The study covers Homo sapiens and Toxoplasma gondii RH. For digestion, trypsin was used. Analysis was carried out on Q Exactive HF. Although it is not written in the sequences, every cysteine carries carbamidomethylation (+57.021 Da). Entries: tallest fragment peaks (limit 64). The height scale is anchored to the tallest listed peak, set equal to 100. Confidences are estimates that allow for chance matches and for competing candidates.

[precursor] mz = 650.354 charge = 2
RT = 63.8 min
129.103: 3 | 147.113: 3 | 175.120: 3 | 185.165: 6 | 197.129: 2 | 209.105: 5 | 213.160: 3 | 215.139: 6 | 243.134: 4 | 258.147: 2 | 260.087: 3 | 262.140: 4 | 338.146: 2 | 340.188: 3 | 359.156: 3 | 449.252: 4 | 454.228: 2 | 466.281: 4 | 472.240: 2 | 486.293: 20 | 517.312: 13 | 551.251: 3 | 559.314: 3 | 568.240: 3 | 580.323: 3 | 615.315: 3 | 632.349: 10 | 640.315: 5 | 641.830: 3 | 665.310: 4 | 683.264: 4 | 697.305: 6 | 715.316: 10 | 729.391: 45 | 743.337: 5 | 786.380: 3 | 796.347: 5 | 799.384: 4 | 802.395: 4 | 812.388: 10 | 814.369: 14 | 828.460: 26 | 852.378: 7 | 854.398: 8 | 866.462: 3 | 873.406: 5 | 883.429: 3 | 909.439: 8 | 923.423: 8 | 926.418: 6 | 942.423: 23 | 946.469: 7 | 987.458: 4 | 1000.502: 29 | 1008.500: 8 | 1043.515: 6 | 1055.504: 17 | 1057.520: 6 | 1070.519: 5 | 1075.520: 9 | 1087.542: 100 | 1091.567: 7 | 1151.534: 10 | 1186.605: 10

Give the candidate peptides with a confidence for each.
IVSGDVPDTLAGR
Est. probability: 99%

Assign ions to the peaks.
y1 at 175.120 | a2 at 185.165 | int VP at 197.129 | b2 at 213.160 | int TL at 215.139 | int SGD at 260.087 | int VSGD at 359.156 | b5-H2O at 454.228 | b5 at 472.240 | y5 at 517.312 | y6-NH3 at 615.315 | parent-NH3²⁺ at 641.830 | y7 at 729.391 | y8 at 828.460 | y10 at 1000.502 | y11-NH3 at 1070.519 | y11 at 1087.542 | y12 at 1186.605

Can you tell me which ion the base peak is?
The signal at m/z 1087.542 is annotated y11: the last 11 residues (SGDVPDTLAGR), charge 1+.

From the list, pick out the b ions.
b2 and b5.

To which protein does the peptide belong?
Chaperone clpB protein (TGVEG_268650, A0A125YWA1, Toxoplasma gondii), residues 331 to 343; the same sequence is also encoded elsewhere (other genes: 1).

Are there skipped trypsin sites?
There are none.